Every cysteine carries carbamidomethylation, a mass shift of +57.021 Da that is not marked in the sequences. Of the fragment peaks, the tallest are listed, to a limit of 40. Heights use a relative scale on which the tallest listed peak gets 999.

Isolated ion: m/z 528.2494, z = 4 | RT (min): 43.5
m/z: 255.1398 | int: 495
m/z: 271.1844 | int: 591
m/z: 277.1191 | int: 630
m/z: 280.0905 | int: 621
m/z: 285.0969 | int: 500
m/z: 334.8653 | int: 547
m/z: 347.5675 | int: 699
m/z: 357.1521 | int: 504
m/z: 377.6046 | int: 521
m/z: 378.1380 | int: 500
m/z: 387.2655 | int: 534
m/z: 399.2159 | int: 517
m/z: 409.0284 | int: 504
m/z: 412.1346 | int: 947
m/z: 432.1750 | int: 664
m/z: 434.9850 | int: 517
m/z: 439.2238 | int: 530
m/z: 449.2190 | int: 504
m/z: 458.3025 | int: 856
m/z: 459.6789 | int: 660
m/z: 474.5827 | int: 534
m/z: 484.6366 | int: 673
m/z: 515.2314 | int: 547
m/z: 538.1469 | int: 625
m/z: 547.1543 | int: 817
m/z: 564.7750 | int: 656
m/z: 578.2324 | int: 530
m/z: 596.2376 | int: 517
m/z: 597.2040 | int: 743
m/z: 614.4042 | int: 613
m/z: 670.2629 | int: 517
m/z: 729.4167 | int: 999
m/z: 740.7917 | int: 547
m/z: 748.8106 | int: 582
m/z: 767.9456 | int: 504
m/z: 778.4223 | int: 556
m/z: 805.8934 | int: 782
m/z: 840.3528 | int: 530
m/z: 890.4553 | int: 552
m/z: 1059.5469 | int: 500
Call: DGSAAVHFEHSWGDGVAVLR, probability 0.90
Modified residues: none; Elemental formula: C93H136N28O29; Matched intensity: 19%; Bond coverage: 6 of 19; Precursor neutral mass: 2108.968 Da
Fragment ions:
  387.2655 y3
  458.3025 y4
  614.4042 y6
  729.4167 y7
  748.8106 b14^2
  890.4553 y16^2
  1059.5469 y10

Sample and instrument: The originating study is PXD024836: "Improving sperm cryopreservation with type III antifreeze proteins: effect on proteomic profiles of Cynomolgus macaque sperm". Sample details: organism: Macaca fascicularis; material: sperm. Digested with trypsin. Instrument used: timsTOF Pro.